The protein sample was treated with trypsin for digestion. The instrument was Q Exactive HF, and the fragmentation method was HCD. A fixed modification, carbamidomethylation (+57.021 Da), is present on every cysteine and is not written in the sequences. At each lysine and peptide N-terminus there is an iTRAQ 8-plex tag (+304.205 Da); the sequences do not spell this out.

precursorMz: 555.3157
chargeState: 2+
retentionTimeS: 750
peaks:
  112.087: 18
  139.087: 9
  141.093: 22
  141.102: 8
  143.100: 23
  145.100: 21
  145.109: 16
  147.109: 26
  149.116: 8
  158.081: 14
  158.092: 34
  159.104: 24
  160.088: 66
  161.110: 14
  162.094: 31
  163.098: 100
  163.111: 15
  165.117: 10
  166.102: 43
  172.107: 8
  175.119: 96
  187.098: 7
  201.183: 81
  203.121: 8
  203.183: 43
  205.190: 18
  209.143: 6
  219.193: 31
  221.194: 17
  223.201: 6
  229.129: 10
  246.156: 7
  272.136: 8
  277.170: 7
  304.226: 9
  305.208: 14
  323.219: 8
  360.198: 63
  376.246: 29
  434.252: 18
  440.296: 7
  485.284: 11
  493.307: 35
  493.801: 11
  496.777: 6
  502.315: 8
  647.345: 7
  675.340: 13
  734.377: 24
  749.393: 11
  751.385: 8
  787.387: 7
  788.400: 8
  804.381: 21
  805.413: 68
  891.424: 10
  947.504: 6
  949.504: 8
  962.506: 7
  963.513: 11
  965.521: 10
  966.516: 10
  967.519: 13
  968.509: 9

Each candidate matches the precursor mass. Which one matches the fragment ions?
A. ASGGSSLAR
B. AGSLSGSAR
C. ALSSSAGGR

Option A. The matched b and y ions number 6 for A, 4 for B and 4 for C.

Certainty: 0.99
Explained peaks: 112.087 is imm R-NH3; 158.092 is y1-NH3; 175.119 is y1; 229.129 is y2-NH3; 246.156 is y2; 376.246 is b1; 647.345 is y7; 734.377 is y8; 751.385 is b6